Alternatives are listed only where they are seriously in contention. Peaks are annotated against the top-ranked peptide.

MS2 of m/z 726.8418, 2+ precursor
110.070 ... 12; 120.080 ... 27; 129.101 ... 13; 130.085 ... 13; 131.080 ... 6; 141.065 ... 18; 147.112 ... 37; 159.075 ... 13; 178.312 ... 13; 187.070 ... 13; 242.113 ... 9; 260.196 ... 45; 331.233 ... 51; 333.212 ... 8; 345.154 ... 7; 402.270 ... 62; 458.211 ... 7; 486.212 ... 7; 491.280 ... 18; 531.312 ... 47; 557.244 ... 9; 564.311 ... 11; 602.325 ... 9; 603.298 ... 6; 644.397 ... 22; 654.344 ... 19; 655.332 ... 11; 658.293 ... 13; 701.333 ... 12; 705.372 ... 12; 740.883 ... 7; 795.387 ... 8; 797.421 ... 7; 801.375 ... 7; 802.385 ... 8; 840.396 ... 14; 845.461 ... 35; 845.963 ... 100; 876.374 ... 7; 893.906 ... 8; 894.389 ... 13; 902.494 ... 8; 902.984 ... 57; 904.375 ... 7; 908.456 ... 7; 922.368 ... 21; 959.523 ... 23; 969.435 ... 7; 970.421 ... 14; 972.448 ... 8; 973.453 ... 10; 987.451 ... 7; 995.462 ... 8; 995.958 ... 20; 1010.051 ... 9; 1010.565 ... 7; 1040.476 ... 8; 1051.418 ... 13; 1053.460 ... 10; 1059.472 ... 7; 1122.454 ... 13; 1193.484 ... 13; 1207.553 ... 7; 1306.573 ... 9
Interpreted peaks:
110.070 immonium H
129.101 y1-H2O
130.085 y1-NH3
147.112 y1
260.196 y2
331.233 y3
402.270 y4
458.211 a4
486.212 b4
531.312 y5
557.244 b5
644.397 y6
658.293 b6
795.387 y7
922.368 b8
1051.418 b9
1122.454 b10
1193.484 b11
1306.573 b12
Candidate sequences: {"GYQHATC(triox)LEAALK": 0.90}
PTMs: trioxidation on C7 | Elemental formula: C61H97N17O22S | Matched intensity: 39% | Precursor neutral mass: 1451.669 Da | Order not shown by the fragments: G1-H4

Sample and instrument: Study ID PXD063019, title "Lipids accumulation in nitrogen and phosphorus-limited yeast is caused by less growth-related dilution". The study covers Yarrowia lipolytica and Rhodotorula toruloides. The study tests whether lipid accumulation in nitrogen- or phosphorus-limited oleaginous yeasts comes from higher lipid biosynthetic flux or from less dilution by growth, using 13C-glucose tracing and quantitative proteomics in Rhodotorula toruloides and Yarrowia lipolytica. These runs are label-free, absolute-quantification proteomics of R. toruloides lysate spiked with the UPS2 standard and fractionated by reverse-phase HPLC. The sample: strain: IFO0880; material: cells; method: label-free data-dependent acquisition, Orbitrap Fusion Lumos. The peptides result from digestion with trypsin. Acquired with HCD fragmentation.